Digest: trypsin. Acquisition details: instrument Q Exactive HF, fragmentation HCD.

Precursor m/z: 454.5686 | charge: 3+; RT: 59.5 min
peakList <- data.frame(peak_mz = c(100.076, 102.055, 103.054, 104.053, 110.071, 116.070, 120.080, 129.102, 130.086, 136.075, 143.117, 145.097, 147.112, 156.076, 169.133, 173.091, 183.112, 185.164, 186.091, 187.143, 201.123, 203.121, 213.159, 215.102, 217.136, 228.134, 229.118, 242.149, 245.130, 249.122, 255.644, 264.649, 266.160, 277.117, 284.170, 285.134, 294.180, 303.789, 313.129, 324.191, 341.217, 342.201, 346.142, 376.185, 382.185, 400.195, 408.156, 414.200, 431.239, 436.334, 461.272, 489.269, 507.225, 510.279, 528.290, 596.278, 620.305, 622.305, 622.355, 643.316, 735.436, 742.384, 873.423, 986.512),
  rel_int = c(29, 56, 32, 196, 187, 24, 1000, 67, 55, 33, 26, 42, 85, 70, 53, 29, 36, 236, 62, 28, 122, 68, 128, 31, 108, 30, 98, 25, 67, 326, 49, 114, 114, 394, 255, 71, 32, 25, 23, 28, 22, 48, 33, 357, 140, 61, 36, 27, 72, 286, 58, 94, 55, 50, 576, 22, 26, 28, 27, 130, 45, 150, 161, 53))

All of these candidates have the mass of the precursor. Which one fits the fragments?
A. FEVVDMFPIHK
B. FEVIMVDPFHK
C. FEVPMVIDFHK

B fits best.

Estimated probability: 0.99
Peaks accounted for: 102.055 = imm E; 104.053 = imm M; 110.071 = imm H; 120.080 = imm F; 129.102 = y1-18; 130.086 = y1-17; 147.112 = y1; 185.164 = int. VI-28; 201.123 = int. EV-28; 213.159 = int. VI; 215.102 = int. VD; 217.136 = int. IM-28; 229.118 = int. EV; 245.130 = int. IM; 249.122 = a2; 264.649 = y4^2+; 266.160 = y2-18; 277.117 = b2; 284.170 = y2; 285.134 = int. FH; 324.191 = int. EVI-18; 342.201 = int. EVI; 346.142 = int. MVD; 376.185 = b3; 382.185 = int. PFH; 431.239 = y3; 461.272 = a4; 489.269 = b4; 510.279 = y4-18; 528.290 = y4; 620.305 = b5; 643.316 = y5; 742.384 = y6; 873.423 = y7; 986.512 = y8